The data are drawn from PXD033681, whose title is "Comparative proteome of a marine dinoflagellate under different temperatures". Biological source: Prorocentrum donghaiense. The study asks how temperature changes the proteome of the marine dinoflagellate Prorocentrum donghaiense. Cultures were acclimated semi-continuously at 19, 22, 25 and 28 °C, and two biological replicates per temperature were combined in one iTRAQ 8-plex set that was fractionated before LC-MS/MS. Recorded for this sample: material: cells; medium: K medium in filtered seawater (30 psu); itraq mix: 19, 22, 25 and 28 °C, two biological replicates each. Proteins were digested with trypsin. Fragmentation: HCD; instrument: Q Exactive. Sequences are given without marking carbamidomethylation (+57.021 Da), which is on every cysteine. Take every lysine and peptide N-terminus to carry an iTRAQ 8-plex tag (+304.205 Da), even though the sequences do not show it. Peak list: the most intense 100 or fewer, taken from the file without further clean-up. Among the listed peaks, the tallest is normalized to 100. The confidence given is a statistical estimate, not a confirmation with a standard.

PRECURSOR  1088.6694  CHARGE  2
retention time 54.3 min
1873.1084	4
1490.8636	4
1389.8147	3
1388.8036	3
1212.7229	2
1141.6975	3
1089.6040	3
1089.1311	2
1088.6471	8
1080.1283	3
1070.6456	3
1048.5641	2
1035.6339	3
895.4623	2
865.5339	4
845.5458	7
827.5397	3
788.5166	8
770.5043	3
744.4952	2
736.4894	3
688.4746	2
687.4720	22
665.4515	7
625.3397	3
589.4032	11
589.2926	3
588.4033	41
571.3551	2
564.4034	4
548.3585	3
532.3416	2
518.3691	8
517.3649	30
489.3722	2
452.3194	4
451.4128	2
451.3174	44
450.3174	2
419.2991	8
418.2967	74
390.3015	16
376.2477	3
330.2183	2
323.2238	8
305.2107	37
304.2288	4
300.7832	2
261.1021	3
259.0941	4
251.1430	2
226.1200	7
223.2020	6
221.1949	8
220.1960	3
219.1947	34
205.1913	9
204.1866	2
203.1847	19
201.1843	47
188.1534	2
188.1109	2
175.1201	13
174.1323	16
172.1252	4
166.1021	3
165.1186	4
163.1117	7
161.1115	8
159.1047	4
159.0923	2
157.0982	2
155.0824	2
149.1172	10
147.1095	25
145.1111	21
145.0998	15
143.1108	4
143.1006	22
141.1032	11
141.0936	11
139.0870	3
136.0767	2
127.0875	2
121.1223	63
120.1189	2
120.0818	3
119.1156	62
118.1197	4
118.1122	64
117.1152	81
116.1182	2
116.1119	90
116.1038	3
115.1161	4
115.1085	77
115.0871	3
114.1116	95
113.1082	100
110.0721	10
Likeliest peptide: IVAVTGPQAAVEATLK 0.90
Molecular formula: C84[13C]14H170N24[15N]2O28 | Calculated mass: 2175.3088 Da | Error: +7.1 ppm | Share of listed intensity explained: 70% | Cleavages seen: 14 of 15 | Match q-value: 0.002 | Protein match: Alanine--tRNA ligase (PCOR1329_LOCUS26152, A0ABN9S382) | Observed mass: 2175.324 Da | Order taken from the database: P7-Q8
Ion assignments: reporter ion at 113.1082, reporter ion at 114.1116, reporter ion at 115.1085, reporter ion at 115.1161, reporter ion at 116.1038, reporter ion at 116.1119, reporter ion at 116.1182, reporter ion at 117.1152, reporter ion at 118.1122, reporter ion at 118.1197, reporter ion at 119.1156, reporter ion at 120.1189, reporter ion at 121.1223, intact tag at 305.2107, a1 at 390.3015, b1 at 418.2967, b1 iso1 at 419.2991, y1 at 451.3174, y1 iso1 at 452.3194, a2 at 489.3722, b2 at 517.3649, b2 iso1 at 518.3691, y2 at 564.4034, b3 at 588.4033, b3 iso1 at 589.4032, y3 at 665.4515, b4 at 687.4720, b4 iso1 at 688.4746, y4 at 736.4894, b5-H2O at 770.5043, b5 at 788.5166, b6-H2O at 827.5397, b6 at 845.5458, y5 at 865.5339, y7 at 1035.6339, b8 at 1070.6456, b9 at 1141.6975, b10 at 1212.7229, y11 at 1388.8036, y11 iso1 at 1389.8147